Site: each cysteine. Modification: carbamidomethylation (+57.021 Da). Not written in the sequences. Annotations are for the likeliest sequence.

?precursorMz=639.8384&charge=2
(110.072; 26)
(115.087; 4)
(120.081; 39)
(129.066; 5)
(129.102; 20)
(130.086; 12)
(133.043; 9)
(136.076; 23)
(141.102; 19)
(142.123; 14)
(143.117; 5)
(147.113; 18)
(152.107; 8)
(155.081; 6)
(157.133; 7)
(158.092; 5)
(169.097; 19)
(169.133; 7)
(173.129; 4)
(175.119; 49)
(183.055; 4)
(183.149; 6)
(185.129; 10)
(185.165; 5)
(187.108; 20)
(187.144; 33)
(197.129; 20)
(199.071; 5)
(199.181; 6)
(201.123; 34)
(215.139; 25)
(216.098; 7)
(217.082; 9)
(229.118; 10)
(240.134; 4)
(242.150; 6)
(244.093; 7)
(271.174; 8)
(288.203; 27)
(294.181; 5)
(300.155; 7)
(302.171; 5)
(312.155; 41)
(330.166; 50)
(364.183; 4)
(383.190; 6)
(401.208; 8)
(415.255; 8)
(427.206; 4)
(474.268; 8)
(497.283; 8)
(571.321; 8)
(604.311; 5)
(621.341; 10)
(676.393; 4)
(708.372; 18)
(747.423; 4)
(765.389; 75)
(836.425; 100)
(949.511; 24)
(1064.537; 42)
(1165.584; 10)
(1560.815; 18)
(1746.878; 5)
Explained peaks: 175.12: y1; 288.20: y2; 474.27: y4; 621.34: y5; 708.37: y6; 765.39: y7; 836.43: y8; 949.51: y9; 1064.54: y10; 1165.58: y11; 215.14: b2; 330.17: b3; 158.09: y1-NH3; 271.17: y2-NH3; 604.31: y5-NH3; 197.13: b2-H2O; 312.16: b3-H2O; 187.14: a2; 302.17: a3; 129.07: int. AG; 157.13: int. IA-CO; 185.13: int. IA; 199.07: int. TD-H2O; 201.12: int. DI-CO; 216.10: int. AGS; 217.08: int. TD; 229.12: int. DI; 242.15: int. IAG; 300.16: int. DIA; 120.08: immonium F
Likeliest peptide: LTDIAGSFGELR - 99%
PTMs: none | Elemental formula: C56H91N15O19 | Error: +0.5 ppm | Share of listed intensity explained: 68% | Bonds covered: 10 of 11 | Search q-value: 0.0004 | Observed mass: 1277.662 Da | Stretches of unproven order: G9-E10

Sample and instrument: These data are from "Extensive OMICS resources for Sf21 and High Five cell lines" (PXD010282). Organisms in this study: Spodoptera frugiperda and Trichoplusia ni. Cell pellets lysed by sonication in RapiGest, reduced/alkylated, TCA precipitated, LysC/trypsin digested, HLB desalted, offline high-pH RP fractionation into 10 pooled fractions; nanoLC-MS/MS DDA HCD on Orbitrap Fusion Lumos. Sample conditions: strain: Sf21; material: cells; extract: tryptic peptides, high pH reversed-phase prefractionated; method: MaxQuant Andromeda peak list, HCD FTMS. enzyme=trypsin. Note that fragments of known charge are reported as if singly charged.